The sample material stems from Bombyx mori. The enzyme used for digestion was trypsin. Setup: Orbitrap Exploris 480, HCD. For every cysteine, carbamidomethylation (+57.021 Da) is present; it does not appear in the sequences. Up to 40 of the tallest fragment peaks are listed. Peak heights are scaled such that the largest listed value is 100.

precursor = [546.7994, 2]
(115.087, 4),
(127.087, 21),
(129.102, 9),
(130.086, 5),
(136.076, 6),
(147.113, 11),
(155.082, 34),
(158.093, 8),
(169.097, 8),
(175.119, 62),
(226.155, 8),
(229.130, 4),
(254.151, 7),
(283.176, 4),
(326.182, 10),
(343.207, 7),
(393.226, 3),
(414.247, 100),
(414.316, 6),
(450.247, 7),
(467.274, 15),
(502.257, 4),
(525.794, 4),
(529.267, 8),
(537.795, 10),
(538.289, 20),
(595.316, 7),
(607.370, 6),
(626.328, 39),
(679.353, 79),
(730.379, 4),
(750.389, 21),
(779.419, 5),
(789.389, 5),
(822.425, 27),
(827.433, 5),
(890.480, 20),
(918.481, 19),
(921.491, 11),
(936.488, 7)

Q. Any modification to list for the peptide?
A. None to report.

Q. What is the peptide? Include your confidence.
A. GPVGRPDAPAR [99%]

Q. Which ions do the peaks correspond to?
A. 175.119 -> y1, 343.207 -> y3, 414.247 -> y4, 626.328 -> y6, 155.082 -> b2, 254.151 -> b3, 467.274 -> b5, 679.353 -> b7, 750.389 -> b8, 918.481 -> b10, 158.093 -> y1-NH3, 229.130 -> y2-NH3, 326.182 -> y3-NH3, 822.425 -> y8-NH3, 921.491 -> y9-NH3, 450.247 -> b5-NH3, 127.087 -> a2, 226.155 -> a3, 890.480 -> a10, 537.795 -> prec-H2O 2+, 538.289 -> prec-NH3 2+, 169.097 -> int AP

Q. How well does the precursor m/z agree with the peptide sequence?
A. The deviation from the calculated m/z of 546.7991 is +0.6 ppm.

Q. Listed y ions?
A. y1, y3, y4 and y6.

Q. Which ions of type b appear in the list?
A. b2, b3, b5, b7, b8 and b10.

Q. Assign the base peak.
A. m/z 414.247 is identified as y4, representing the last 4 residues (APAR), charge 1+.